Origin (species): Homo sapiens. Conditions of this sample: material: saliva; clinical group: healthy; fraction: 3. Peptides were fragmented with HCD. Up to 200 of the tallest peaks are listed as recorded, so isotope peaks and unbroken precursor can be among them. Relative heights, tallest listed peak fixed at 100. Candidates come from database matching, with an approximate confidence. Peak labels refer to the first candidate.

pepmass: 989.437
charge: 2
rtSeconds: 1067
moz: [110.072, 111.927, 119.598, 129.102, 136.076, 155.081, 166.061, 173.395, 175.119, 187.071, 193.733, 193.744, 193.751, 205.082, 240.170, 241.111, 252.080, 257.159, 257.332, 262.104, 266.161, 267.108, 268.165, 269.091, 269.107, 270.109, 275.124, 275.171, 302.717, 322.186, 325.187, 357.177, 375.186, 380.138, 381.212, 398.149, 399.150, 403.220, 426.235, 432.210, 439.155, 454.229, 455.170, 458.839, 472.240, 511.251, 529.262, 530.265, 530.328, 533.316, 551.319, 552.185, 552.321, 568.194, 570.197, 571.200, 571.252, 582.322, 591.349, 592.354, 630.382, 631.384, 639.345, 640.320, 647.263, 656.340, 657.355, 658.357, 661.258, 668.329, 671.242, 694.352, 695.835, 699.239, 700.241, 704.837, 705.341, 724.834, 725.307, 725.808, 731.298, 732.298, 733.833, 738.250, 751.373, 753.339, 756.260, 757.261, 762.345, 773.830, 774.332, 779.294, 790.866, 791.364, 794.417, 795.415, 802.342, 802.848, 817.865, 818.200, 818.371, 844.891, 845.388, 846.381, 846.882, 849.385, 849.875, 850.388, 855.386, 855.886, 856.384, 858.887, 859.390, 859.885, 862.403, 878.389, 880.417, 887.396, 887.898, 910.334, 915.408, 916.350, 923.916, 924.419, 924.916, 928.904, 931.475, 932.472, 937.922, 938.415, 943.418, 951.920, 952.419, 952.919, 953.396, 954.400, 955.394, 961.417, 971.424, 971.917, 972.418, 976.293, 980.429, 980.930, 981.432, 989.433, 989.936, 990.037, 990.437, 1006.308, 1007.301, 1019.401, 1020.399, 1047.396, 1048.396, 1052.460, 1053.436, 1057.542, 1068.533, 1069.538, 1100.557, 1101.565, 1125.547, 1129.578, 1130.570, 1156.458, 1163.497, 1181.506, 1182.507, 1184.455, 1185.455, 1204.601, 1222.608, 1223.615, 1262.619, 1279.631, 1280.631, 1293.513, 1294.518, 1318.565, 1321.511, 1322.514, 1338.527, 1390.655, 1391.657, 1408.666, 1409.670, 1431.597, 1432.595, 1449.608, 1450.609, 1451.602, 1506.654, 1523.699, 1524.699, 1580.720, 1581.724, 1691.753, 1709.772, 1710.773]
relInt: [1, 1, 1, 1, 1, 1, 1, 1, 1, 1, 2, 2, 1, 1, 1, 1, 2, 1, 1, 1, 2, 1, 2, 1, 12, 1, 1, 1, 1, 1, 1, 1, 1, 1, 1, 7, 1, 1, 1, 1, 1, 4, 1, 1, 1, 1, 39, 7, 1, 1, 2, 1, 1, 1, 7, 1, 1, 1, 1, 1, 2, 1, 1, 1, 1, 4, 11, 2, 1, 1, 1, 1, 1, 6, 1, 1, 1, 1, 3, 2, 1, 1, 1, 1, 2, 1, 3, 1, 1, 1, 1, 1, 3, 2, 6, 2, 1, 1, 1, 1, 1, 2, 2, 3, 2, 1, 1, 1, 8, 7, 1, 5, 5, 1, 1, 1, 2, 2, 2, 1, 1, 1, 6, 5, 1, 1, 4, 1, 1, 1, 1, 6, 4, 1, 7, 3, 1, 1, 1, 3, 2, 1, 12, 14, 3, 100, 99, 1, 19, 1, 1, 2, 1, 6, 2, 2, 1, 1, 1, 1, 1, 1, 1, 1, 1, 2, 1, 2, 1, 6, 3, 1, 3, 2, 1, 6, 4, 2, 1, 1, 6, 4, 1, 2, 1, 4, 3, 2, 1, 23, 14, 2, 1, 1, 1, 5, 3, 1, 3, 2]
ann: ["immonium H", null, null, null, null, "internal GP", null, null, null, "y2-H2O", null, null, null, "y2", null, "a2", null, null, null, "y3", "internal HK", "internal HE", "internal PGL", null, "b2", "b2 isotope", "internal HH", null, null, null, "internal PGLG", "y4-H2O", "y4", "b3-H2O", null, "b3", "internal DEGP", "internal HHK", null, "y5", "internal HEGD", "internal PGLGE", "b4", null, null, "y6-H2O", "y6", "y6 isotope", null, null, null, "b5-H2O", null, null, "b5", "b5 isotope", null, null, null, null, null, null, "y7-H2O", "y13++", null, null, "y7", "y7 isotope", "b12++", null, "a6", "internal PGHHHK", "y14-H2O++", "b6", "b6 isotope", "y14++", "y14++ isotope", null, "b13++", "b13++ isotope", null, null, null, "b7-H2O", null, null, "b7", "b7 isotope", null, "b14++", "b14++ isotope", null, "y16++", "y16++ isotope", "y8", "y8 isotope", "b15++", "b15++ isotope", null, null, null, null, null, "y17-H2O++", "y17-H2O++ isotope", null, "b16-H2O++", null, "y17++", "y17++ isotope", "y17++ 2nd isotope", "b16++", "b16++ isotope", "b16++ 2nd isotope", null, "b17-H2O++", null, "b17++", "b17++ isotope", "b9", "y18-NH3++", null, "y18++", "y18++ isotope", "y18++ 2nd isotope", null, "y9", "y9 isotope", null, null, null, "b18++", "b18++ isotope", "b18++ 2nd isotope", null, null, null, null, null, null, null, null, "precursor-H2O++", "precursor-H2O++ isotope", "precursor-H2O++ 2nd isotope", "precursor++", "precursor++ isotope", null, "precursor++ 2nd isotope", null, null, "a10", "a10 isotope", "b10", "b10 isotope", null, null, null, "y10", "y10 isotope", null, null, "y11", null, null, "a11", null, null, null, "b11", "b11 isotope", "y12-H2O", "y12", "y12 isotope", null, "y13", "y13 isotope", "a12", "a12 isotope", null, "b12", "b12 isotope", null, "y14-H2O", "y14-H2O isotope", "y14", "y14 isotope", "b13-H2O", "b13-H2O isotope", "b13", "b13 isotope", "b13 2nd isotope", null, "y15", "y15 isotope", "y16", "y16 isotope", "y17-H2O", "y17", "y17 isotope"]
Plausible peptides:
1. MHEGDEGPGHHHKPGLGEG, almost certain, 99%
Modified residues: none | Molecular formula: C82H120N28O28S | Matched intensity: 88% | Bonds covered: 18 of 18 | Protein: Protein S100-A9 (S100A9, P06702)